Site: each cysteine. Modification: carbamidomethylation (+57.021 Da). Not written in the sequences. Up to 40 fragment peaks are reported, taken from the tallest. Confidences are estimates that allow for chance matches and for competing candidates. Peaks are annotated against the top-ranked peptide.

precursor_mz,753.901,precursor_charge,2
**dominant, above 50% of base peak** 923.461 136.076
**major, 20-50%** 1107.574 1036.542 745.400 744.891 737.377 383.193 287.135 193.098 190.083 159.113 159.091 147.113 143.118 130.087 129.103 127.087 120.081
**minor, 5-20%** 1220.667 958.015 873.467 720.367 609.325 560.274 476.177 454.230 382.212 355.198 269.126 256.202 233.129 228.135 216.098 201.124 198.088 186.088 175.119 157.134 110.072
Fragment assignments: 147.113 y1+ +K, 609.325 y5+, 737.377 y6+ +Q, 923.461 y7+ +W, 1036.542 y8+ +L, 1107.574 y9+ +A, 1220.667 y10+ +L, 216.098 b2+ +QS, 287.135 b3+ +A, 129.103 y1-H2O+, 130.087 y1-NH3+, 198.088 b2-H2O+, 269.126 b3-H2O+, 382.212 b4-H2O+, 383.193 b4-NH3+, 454.230 b5-NH3+, 744.891 precursor-H2O++, 136.076 imm Y, 159.091 imm W
Best candidate: QSALALWQAEYVK 99%
Modifications: none
Matched intensity: 60%
Bond coverage: 8 of 12
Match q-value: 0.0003
Organism: Pseudomonas aeruginosa
Neutral mass: 1505.787 Da
Order taken from the database: Q1-S2, A9-V12

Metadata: The biological material was derived from Pseudomonas aeruginosa BWHPSA046. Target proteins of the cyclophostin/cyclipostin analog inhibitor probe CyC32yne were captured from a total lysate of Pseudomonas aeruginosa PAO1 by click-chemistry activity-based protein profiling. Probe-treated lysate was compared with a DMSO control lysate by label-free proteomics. Conditions of this sample: strain: PAO1; material: total cell lysate; extract: streptavidin enrichment of desthiobiotin-clicked proteins. The proteins were cleaved with trypsin. Instrument for these spectra: Q Exactive Plus. Charge deconvolution was applied to those fragments whose charge was readable.